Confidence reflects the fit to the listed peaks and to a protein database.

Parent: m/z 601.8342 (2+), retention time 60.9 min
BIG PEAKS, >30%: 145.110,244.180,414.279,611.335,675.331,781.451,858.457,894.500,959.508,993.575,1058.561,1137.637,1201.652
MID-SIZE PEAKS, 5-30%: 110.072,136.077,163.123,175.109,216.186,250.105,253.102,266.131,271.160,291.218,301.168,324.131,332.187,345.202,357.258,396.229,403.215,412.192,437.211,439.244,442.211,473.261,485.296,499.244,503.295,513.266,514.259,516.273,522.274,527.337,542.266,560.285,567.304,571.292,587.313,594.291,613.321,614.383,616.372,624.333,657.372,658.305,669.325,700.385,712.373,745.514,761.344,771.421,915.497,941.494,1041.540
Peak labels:
516.273: y4
587.313: y5 +A
700.385: y6 +L
771.421: y7 +A
858.457: y8 +S
959.508: y9 +T
244.180: b1 +(+144.10)-V
503.295: b4 +TSA
616.372: b5 +L
499.244: y4-NH3
941.494: y9-H2O
216.186: a1
110.072: H immonium
145.110: cleaved tag
Ranked matches:
* (+144.10)-VTSALAGHFR (99%)
Elemental formula: C51[13C]3H87N16[15N]O14
Share of listed intensity explained: 27%
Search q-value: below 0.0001
From protein: Large ribosomal subunit protein uL3 (rplC, B5ELX9)
Residues: 61-70
Measured neutral mass: 1201.654 Da

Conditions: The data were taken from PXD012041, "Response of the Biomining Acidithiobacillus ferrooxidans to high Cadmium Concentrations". The sample is from Acidithiobacillus ferrooxidans ATCC 53993. Experimental condition: strain: ATCC 53993; material: cells; itraq mix: control (114), adapted to 100 mM CdSO4 (115), 60 min shock in 75 mM CdSO4 (116). Proteins were cut into peptides with trypsin. Analysis was carried out on TripleTOF 5600.